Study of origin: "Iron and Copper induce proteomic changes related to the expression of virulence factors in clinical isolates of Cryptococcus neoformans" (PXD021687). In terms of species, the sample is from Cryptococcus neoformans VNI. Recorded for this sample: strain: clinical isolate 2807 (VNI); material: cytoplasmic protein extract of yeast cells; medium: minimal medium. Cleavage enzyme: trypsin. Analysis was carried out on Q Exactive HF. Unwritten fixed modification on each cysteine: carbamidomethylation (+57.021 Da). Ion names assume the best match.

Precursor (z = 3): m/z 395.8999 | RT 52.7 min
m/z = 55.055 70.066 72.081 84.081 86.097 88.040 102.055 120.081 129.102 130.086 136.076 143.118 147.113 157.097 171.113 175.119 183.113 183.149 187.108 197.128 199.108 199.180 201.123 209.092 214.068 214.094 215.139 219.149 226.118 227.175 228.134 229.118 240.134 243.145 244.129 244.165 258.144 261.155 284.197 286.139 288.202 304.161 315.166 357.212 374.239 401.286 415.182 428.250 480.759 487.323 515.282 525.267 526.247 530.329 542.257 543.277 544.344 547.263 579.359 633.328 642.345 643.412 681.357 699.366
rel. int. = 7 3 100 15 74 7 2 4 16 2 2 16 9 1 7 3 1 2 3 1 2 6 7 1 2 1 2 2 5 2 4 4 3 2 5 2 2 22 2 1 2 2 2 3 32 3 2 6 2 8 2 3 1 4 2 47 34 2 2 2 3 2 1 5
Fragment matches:
ion	m/z
y1 +K	147.113
y2 +N	261.155
y3 +I	374.239
y4 +L	487.323
y4(2+)	244.165
y5 +G	544.344
y6 +V	643.412
b2 +KE	258.144
b3 +G	315.166
b4 +L	428.250
b5 +D	543.277
b6 +V	642.345
b7 +G	699.366
y1-H2O	129.102
y1-NH3	130.086
y2-H2O	243.145
y2-NH3	244.129
y3-NH3	357.212
b2-H2O	240.134
b5-H2O	525.267
b5-NH3	526.247
b7-H2O	681.357
a5	515.282
GL-CO internal	143.118
VG internal	157.097
GL internal	171.113
LI-CO internal	199.180
LD-CO internal	201.123
LI internal	227.175
IN internal	228.134
LD internal	229.118
GLI internal	284.197
GLD internal	286.139
EGLD internal	415.182
Imm-V	72.081
Imm-K-NH3	84.081
Imm-L/I	86.097
Imm-D	88.040
Imm-E	102.055
Ranked matches:
#1 KEGLDVGLINK: firm
PTMs: none
Formula: C52H92N14O17
Calculated monoisotopic mass: 1184.6765 Da
Share of listed intensity explained: 88%
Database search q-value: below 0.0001
Source protein: Transketolase (CNAG_03040, J9VM30)
Taxon: Cryptococcus neoformans